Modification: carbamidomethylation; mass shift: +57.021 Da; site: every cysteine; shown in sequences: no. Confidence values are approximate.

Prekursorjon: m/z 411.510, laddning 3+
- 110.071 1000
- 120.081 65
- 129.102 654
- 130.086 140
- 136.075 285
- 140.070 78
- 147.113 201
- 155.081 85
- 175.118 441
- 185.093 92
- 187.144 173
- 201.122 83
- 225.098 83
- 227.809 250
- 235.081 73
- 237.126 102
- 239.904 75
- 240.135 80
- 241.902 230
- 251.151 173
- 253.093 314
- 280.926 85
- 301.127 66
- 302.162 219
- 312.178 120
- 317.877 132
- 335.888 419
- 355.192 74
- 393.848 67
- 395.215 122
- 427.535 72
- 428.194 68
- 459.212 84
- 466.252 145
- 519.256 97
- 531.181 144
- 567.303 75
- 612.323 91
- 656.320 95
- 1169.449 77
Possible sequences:
* DHYDATAM[+15.9949]HR 0.98
Mods: oxidation on M8
Chemical formula: C50H73N17O18S
Calculated mass: 1231.5040 Da
Intensity explained: 42%
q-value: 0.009
Species: Mus musculus
Precursor neutral mass: 1231.508 Da
Stretches of unproven order: D1-H2, Y3-D4, A5-A7
Annotated peaks:
y1 175.12
y2 312.18
y3 459.21
b2 253.09
b4 531.18
y3-CH4SO 395.22
y4-CH4SO 466.25
y5-CH4SO 567.30
b2-H2O 235.08
a2 225.10
imm H 110.07
imm Y 136.08

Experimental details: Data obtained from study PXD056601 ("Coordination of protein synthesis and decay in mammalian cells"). The sample originates from Mus musculus. Proteins were subjected to digestion with trypsin. Note that the data were acquired on Orbitrap Exploris 480 with HCD fragmentation.